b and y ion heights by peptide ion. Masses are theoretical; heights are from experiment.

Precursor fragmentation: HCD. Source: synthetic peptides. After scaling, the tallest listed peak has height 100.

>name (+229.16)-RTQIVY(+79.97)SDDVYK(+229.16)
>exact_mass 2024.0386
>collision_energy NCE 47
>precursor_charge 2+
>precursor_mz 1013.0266
m/e	norm. int.	label
376.2757	100	y1
386.2713	58	b1
487.3190	33	b2
539.3391	52	y2
615.3776	29	b3
638.4075	33	y3
728.4617	16	b4
753.4344	12	y4
955.4934	12	y6

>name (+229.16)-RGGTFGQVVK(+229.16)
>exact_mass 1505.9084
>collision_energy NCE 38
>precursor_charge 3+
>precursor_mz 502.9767
m/e	norm. int.	label
222.1500	2	b2++
301.1846	4	b4++
374.7188	4	b5++
376.2757	86	y1
386.2713	4	b1
403.2296	10	b6++
467.2588	78	b7++
475.3441	100	y2
516.7930	18	b8++
566.3273	12	b9++
574.4125	40	y3
601.3619	4	b4
702.4711	2	y4
748.4304	2	b5
759.4926	6	y5
805.4518	14	b6
933.5104	18	b7
1032.5787	6	b8
1131.6472	2	b9

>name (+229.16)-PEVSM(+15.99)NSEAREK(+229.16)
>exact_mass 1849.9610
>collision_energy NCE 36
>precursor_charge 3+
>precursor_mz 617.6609
m/e	norm. int.	label
331.2133	3	y3++
366.7319	100	y4++
376.2757	23	y1
431.2532	5	y5++
456.2656	25	b2
474.7692	4	y6++
505.3183	27	y2
531.7907	10	y7++
555.3340	22	b3
642.3660	19	b4
648.8244	3	y9++
661.4194	1	y3
673.8322	2	b10++
698.3586	7	y10++
732.4565	3	y4
738.3535	2	b11++
762.8799	2	y11++
789.4014	6	b5
861.4991	1	y5
903.4443	3	b6
948.5312	2	y6
990.4764	2	b7
1062.5741	3	y7
1119.5189	6	b8
1296.6415	1	y9

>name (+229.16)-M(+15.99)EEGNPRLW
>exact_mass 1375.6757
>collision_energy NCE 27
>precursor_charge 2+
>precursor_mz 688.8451
m/e	norm. int.	label
205.0972	19	y1
318.1812	19	y2
377.2056	22	b1
506.2482	23	b2
530.2582	100	b7++
571.3351	57	y4
586.8002	61	b8++
635.2908	35	b3
685.3780	8	y5
692.3123	10	b4
806.3552	92	b5
871.4421	49	y7
1000.4847	53	y8

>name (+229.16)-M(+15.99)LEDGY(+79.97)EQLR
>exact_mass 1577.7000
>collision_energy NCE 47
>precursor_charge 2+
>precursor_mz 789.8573
m/e	norm. int.	label
175.1190	100	y1
288.2030	23	y2
377.2056	10	b1
416.2616	31	y3
490.2897	4	b2
545.3042	6	y4
734.3592	3	b4
791.3807	5	b5
845.3553	50	y6
960.3823	7	y7
1202.5089	4	y9

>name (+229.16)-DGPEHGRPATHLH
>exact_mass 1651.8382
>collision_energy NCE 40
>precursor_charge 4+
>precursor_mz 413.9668
m/e	norm. int.	label
156.0768	100	y1
269.1608	9	y2
342.5178	2	y9+++
345.1971	31	b1
383.1901	2	b5++
402.2186	81	b2
406.2197	1	y3
416.5492	2	b10+++
444.7436	4	y8++
489.7514	5	b7++
507.2674	2	y4
513.2730	2	y9++
573.7963	4	b9++
624.3201	8	b10++
628.3140	16	b4
888.4799	2	y8

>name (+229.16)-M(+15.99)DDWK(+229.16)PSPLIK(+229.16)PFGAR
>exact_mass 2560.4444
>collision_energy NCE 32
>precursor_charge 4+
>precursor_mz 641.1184
m/e	norm. int.	label
175.1190	14	y1
547.2987	7	y5
575.8020	21	b5++
607.2595	21	b3
614.3924	14	y9++
652.4047	100	y13+++
672.3916	14	b11+++
690.7470	21	y14+++
706.4348	29	y11++
796.4515	7	b15+++

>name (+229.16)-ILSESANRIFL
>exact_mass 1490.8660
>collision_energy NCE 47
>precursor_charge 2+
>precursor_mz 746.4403
m/e	norm. int.	label
132.1019	4	y1
279.1703	17	y2
343.2543	100	b1
456.3383	54	b2
543.3704	33	b3
548.3555	8	y4
550.8167	9	b8++
662.3984	3	y5
672.4130	46	b4
733.4355	3	y6
759.4450	38	b5
820.4676	15	y7
830.4821	15	b6
944.5250	13	b7
949.5101	4	y8
1036.5422	16	y9
1149.6262	12	y10

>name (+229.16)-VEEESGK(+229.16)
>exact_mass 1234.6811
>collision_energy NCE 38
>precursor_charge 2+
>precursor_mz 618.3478
m/e	norm. int.	label
329.2386	63	b1
376.2757	50	y1
433.2972	19	y2
458.2812	55	b2
520.3292	49	y3
587.3238	20	b3
649.3718	34	y4
716.3664	37	b4
778.4144	35	y5
803.3984	18	b5
860.4199	17	b6
907.4570	100	y6

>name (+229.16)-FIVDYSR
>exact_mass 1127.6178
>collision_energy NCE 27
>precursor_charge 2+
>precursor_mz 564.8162
m/e	norm. int.	label
175.1190	15	y1
262.1510	2	y2
377.2386	10	b1
425.2143	100	y3
490.3227	7	b2
540.2413	2	y4
589.3911	7	b3
639.3097	4	y5
704.4180	77	b4
752.3937	7	y6
867.4814	7	b5
954.5134	6	b6

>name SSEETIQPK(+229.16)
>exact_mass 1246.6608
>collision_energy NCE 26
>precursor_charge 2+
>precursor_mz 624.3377
m/e	norm. int.	label
175.0713	2	b2
304.1139	3	b3
376.2757	7	y1
433.1565	9	b4
473.3285	100	y2
534.2042	10	b5
537.3057	1	y7++
601.3871	39	y3
647.2883	11	b6
714.4711	13	y4
775.3469	8	b7
815.5188	12	y5
944.5614	3	y6

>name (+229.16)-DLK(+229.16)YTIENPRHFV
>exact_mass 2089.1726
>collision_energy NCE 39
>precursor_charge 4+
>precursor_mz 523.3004
m/e	norm. int.	label
118.0863	8	y1
257.1416	6	y6+++
265.1547	17	y2
328.1874	7	y5++
345.1971	25	b1
402.2136	8	y3
408.2732	90	b3++
458.2812	10	b2
489.8049	59	b4++
540.3287	100	b5++
558.3147	17	y4
563.6627	88	b10+++
596.8707	34	b6++
609.3490	24	b11+++
655.3674	37	y5
658.3718	5	b12+++
661.3920	45	b7++
718.4135	38	b8++
766.9399	10	b9++
769.4104	17	y6
844.9904	9	b10++
898.4530	18	y7

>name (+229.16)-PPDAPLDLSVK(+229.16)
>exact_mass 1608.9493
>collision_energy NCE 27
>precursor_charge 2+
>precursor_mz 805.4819
m/e	norm. int.	label
327.2230	3	b1
376.2757	27	y1
475.3441	8	y2
539.3027	100	b3
562.3762	8	y3
610.3398	15	b4
675.4603	32	y4
790.4872	3	y5
820.4766	1	b6
935.5035	15	b7
1000.6240	8	y7
1048.5876	2	b8
1071.6611	27	y8
1234.6881	2	b10
1283.7408	5	y10